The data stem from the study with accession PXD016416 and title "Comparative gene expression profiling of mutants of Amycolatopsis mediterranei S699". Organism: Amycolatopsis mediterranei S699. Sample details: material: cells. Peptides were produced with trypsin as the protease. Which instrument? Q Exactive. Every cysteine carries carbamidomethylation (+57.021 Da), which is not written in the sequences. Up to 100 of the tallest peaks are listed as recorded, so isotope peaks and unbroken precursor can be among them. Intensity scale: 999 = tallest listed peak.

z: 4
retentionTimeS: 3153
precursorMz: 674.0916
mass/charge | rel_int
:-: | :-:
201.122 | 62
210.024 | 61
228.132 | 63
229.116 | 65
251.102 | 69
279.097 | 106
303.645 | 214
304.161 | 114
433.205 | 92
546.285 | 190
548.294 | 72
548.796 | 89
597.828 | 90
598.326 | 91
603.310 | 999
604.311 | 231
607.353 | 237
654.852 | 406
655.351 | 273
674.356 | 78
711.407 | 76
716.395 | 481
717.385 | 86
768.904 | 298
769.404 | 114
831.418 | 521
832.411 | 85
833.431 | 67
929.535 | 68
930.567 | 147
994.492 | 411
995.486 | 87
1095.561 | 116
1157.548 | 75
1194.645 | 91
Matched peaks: y2 304.161, y3 433.205, y4 546.285, y5 603.310, y6 716.395, y7 831.418, y8 994.492, y9 1157.548, b5 607.353, b9++ 548.294, b10 1194.645, b10++ 597.828, b11++ 654.852, b13++ 768.904, internal LD-CO 201.122, internal NL 228.132, internal LD 229.116, internal DY-CO 251.102, internal DY 279.097, b9++ isotope 548.796, b10++ isotope 598.326, y5 isotope 604.311, b11++ isotope 655.351, b13++ isotope 769.404
Assignment: DKLIHPYLDVNLDYYDLGIEER
Match probability: 0.99
Modified residues: none; Monoisotopic mass: 2692.3384 Da; Error: -0.4 ppm; Backbone bonds with an ion: 12 of 21; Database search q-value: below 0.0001; Protein match: Isocitrate dehydrogenase [NADP] (RAM_04255, A0A9R0U699); Protein positions: 28-49; Species: Amycolatopsis mediterranei; Precursor neutral mass: 2692.337 Da